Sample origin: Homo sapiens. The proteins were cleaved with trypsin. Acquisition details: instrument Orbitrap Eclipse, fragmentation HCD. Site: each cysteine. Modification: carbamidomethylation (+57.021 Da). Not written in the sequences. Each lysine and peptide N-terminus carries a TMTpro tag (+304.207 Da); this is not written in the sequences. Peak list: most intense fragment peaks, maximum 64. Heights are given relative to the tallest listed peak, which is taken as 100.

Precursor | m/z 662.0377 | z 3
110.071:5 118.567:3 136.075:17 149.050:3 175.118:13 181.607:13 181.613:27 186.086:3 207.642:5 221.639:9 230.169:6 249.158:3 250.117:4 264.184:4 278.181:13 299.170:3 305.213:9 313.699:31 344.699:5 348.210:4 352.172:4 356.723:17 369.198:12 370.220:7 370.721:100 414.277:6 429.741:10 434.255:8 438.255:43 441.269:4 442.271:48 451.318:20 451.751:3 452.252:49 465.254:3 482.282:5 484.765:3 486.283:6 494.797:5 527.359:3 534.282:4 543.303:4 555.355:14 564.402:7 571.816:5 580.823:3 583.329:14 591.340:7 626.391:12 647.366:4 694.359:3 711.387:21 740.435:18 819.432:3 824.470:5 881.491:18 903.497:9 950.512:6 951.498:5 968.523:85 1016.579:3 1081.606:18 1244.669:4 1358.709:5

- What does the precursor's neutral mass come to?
  Taking the proton mass 1.00728 off the m/z and then multiplying by 3 gives 1983.091 Da.

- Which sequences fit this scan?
  HIANYISGIQTIGHR
P(correct): 0.99

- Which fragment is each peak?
  immonium H 110.071
immonium Y 136.075
y1 175.118
AN internal 186.086
b1²⁺ 221.639
b2²⁺ 278.181
IAN internal 299.170
tag ion 305.213
b3²⁺ 313.699
y3-NH3 352.172
y3 369.198
b4²⁺ 370.721
a1 414.277
b1 442.271
b5²⁺ 452.252
y4-NH3 465.254
y4 482.282
y9²⁺ 484.765
a2 527.359
b7-H2O²⁺ 543.303
b2 555.355
b8-H2O²⁺ 571.816
b8²⁺ 580.823
y5 583.329
b3 626.391
y6-NH3 694.359
y6 711.387
b4 740.435
y7 824.470
y8 881.491
b5 903.497
y9-H2O 950.512
y9-NH3 951.498
y9 968.523
b6 1016.579
y10 1081.606
y11 1244.669
y12 1358.709

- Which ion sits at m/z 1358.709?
  The annotation at m/z 1358.709 is y12, which stands for the last 12 residues (NYISGIQTIGHR), charge 1+.

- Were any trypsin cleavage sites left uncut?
  Zero.

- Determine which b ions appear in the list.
  b1, b2, b3, b4, b5, b6 and b8.

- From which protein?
  Splicing factor 3B subunit 3 (SF3B3, Q15393), residues 985 to 999.